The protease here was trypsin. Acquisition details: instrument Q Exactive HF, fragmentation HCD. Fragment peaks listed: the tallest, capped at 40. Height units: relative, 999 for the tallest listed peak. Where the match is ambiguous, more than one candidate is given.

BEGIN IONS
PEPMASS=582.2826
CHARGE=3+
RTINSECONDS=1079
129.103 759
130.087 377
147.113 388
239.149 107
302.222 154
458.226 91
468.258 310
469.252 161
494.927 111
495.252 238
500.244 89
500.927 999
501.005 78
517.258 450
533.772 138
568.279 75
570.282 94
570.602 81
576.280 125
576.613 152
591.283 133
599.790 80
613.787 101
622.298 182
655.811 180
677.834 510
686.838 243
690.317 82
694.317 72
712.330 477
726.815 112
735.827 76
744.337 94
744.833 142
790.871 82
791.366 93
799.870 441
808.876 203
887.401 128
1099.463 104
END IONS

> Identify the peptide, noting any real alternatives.
1. EDVRPDTPRDEC(+57.02)KK (confidence 99%)

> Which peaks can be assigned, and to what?
129.103 is y1-H2O, 130.087 is y1-NH3, 147.113 is y1, 458.226 is y7-NH3++, 468.258 is internal DVRP, 500.244 is b4, 500.927 is y12+++, 517.258 is y8++, 533.772 is b9++, 576.280 is prec-H2O+++, 576.613 is prec-NH3+++, 591.283 is b10++, 655.811 is b11++, 694.317 is b6-H2O, 712.330 is b6, 726.815 is b12-H2O++, 735.827 is b12++, 790.871 is b13-H2O++, 791.366 is b13-NH3++, 799.870 is b13++